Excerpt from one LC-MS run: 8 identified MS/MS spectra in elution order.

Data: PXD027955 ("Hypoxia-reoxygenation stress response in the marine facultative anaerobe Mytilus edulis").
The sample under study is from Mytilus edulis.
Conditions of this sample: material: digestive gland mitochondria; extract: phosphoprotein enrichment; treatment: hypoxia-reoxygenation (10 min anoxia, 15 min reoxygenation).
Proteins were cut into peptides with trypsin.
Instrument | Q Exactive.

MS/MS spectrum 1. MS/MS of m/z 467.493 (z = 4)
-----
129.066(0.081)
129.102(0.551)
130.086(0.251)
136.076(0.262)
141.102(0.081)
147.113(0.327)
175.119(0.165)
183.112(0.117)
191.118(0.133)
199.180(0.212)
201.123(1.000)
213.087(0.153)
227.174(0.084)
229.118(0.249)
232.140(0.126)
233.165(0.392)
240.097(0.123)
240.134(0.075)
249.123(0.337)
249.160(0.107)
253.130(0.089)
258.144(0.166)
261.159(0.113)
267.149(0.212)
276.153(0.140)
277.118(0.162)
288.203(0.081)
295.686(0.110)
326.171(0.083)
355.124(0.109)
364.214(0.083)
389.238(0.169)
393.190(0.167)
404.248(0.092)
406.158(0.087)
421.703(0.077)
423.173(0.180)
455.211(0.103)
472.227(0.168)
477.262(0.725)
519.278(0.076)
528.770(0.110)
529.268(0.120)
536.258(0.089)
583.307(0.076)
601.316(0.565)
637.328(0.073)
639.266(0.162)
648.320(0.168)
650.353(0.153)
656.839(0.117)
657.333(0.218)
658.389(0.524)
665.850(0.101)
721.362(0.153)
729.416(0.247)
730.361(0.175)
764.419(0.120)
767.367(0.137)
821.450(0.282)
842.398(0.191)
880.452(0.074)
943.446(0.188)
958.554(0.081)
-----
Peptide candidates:
  LFFEQDETKKPDIEK, probability 0.99
Fragment ions: y5 601.316; y1-18 129.102; a2 233.165; y1 147.113; y1-17 130.086; y6 729.416; y11-17^2+ 657.333; y12^2+ 730.361; y3 389.238; y2-18 258.144; y12-18^2+ 721.362; y2 276.153; y11-18^2+ 656.839; b2 261.159; internal-PDIE 455.211; y11^2+ 665.850; internal-PDI 326.171; y8 958.554; y5-18 583.307
Probably mixed in: DLLLTGHEDGTVK, charge 3, m/z 466.58; its peaks: b2 229.118; y4 404.248; y5 519.278; y6 648.320; y8 842.398; y9 943.446

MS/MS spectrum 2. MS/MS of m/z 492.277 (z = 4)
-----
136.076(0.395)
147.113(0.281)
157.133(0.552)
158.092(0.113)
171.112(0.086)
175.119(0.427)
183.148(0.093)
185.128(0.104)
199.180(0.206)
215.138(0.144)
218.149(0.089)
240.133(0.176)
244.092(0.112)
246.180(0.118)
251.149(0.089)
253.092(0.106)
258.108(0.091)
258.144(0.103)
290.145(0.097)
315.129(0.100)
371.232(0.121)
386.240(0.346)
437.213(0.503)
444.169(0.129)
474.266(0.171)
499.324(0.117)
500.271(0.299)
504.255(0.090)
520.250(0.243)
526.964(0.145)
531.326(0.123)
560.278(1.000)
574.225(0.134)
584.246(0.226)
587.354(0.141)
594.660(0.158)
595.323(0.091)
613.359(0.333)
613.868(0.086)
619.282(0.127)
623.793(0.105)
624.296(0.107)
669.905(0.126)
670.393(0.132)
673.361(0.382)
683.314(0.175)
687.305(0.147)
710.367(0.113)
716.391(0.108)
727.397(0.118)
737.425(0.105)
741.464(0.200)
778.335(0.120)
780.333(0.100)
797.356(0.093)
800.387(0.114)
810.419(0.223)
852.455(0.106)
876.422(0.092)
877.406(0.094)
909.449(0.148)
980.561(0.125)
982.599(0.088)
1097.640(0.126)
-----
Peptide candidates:
  AIADQEIKDGERLPLAVK, probability 0.90
Fragment ions: a2 157.133; y11^2+ 613.359; y1 147.113; y16^3+ 594.660; y12^2+ 669.905; y10 1097.640; y2 246.180; b2 185.128; y9 982.599

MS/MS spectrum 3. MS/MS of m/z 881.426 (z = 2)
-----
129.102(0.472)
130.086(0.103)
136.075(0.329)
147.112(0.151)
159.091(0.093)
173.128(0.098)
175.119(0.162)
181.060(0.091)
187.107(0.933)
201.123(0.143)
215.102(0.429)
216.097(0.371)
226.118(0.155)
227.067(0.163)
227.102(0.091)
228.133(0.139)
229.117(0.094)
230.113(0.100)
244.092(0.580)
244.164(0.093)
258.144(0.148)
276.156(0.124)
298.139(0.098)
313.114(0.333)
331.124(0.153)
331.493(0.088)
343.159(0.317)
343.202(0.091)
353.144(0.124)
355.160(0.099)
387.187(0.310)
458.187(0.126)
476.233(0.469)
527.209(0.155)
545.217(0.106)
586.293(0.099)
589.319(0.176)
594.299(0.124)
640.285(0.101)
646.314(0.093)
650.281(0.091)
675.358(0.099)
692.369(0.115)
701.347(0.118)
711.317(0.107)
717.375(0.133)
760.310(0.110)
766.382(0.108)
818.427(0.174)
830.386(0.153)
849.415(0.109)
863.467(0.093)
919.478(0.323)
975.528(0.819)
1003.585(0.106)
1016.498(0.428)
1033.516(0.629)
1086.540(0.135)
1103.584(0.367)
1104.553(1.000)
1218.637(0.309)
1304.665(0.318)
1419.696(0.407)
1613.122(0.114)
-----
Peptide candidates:
  DVQDSLANTTQIAEEK, probability 0.99
Fragment ions: y10 1104.553; a2 187.107; y9 1033.516; internal-QD 244.092; y1-18 129.102; y4 476.233; b2 215.102; y9-17 1016.498; y13 1419.696; internal-NT 216.097; internal-QDS-18 313.114; y8 919.478; y12 1304.665; b3 343.159; y3-18 387.187; y5 589.319; y7 818.427; b5-18 527.209; internal-QDS 331.124; y1 147.112; y2-18 258.144; internal-SL 201.123; internal-VQ 228.133; y10-18 1086.540; y6 717.375; b4 458.187; y2 276.156; y13-18^2+ 701.347; b5 545.217; y1-17 130.086; b6-18 640.285; internal-TQ 230.113; internal-SL-28 173.128

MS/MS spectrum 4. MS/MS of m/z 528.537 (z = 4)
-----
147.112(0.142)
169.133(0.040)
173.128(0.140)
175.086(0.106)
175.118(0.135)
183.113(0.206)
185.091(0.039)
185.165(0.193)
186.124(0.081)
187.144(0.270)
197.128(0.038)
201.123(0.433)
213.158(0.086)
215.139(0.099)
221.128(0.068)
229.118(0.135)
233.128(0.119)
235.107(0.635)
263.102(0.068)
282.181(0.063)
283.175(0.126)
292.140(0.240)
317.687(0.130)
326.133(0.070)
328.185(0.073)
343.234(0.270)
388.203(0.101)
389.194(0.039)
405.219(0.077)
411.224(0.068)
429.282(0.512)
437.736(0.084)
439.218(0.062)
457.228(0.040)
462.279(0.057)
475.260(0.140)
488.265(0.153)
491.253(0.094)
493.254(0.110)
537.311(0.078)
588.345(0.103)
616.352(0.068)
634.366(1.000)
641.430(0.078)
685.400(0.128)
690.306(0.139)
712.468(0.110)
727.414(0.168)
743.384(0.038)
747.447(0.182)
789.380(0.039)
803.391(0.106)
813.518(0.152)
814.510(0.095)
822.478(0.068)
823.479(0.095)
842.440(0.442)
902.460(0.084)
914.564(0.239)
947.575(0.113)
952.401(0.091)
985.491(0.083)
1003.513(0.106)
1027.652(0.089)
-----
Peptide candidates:
  DFPYGKDEIVTVIPGHPVK, probability 0.90
Fragment ions: y6 634.366; a2 235.107; y3 343.234; internal-PGH 292.140; y7 747.447; y1 147.112; internal-PYGKDE 690.306; y6^2+ 317.687; y9 947.575; b8 952.401; y5 537.311; b2 263.102; y4-18 462.279; internal-DEIV 457.228; internal-PGHP 389.194

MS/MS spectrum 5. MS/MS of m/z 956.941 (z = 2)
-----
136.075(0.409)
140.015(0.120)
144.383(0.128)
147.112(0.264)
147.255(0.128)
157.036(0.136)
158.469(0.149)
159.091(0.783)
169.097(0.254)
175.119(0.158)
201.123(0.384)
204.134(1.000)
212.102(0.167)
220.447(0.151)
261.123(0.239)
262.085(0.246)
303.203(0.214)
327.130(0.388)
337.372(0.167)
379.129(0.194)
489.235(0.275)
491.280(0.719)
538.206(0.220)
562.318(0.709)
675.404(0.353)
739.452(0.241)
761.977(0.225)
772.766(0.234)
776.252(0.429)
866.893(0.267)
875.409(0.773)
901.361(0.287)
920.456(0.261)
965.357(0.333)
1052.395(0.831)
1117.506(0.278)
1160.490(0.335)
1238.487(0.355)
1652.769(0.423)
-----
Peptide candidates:
  YPGGDC(+57.02)SSDIWLASTVGK, probability 0.99
Fragment ions: y2 204.134; b10 1052.395; imm(W) 159.091; y17^2+ 875.409; y5 491.280; y6 562.318; y16 1652.769; imm(Y) 136.075; internal-PGGD 327.130; internal-TV 201.123; b11 1238.487; y7 675.404; y17-17^2+ 866.893; y1 147.112; b2 261.123; y3 303.203; internal-PGG 212.102

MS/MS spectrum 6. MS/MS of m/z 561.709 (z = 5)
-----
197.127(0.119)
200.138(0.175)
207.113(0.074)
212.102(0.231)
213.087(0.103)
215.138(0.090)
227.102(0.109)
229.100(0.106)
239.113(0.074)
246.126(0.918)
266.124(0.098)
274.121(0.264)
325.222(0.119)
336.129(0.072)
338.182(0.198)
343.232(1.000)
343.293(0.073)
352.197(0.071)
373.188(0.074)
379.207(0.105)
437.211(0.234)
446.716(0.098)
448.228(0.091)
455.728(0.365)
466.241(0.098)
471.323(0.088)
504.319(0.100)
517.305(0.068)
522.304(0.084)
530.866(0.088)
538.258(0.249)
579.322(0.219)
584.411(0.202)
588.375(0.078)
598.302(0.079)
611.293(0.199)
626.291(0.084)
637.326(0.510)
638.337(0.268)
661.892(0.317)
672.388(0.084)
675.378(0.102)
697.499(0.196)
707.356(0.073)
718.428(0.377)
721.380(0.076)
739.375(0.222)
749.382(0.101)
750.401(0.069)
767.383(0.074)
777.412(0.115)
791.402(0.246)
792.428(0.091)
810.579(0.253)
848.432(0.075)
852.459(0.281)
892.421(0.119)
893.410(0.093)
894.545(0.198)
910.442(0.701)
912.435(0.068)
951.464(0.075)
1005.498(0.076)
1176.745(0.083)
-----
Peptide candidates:
  C(+57.02)IVTHLADPNTFLM(+15.99)DHLLLLKPVK, probability 0.99
Fragment ions: y3 343.232; a2 246.126; b8 910.442; y12^2+ 718.428; b8^2+ 455.728; y11^2+ 661.892; b2 274.121; y7 810.579; internal-HLAD 437.211; internal-PN 212.102; y5 584.411; b5 611.293; internal-VTH 338.182; y6 697.499; b8-18 892.421; internal-PV 197.127; y3-18 325.222; b7-18 777.412; internal-DP 213.087; b8-18^2+ 446.716; y4 471.323; y9^2+ 530.866; y10^2+ 588.375; internal-TH 239.113; b3 373.188; internal-THL 352.197

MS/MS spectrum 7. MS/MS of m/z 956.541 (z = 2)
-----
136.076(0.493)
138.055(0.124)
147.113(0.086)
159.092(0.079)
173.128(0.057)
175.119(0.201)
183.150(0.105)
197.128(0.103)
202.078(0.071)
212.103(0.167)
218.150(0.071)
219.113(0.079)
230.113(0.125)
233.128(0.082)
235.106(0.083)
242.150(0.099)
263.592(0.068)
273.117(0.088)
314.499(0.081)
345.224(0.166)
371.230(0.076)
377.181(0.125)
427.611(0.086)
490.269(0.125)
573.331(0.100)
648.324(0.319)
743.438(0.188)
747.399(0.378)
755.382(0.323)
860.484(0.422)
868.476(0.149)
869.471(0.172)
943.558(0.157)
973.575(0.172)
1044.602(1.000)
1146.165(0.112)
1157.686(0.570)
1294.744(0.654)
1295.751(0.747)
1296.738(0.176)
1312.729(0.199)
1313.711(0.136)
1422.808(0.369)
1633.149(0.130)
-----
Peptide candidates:
  AASFLQHLTSLAVVEGIR, probability 0.99
Fragment ions: y10 1044.602; y12 isotope 1295.751; y12 1294.744; y11 1157.686; b17-18^2+ 860.484; y13 1422.808; b7 755.382; y1 175.119; y7 743.438; b17^2+ 869.471; b3-18 212.103; y3 345.224; y9 943.558; b8 868.476; b3 230.113; b4 377.181; b5 490.269; y5 573.331; internal-LQ 242.150; internal-SF 235.106; internal-SLAV 371.230

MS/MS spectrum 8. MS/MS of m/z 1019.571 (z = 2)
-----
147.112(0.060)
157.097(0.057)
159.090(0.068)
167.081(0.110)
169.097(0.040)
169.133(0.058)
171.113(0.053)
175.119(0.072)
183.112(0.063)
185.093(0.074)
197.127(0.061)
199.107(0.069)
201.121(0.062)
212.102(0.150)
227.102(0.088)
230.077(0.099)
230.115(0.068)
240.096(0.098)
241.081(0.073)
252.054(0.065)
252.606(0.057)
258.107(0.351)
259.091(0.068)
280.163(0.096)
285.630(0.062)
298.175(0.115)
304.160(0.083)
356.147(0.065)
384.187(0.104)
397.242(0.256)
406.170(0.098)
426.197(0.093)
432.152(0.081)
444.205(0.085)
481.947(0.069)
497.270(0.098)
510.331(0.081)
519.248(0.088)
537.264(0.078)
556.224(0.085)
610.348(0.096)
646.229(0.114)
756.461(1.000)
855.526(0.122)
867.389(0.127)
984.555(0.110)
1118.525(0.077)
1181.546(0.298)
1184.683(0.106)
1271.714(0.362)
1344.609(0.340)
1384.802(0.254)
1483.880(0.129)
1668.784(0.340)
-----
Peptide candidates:
  EQPSIVISSLEVPGTQLIK, probability 0.99
Fragment ions: y7 756.461; y12 1271.714; b2 258.107; internal-PSIV 397.242; y13 1384.802; y14 1483.880; y8 855.526; internal-PSI 298.175; y9 984.555; y11 1184.683; internal-PGTQ 384.187; b2-18 240.096; internal-PGTQL 497.270; internal-PSI-18 280.163; b5-18 537.264; b2-17 241.081; a2 230.115; y1 147.112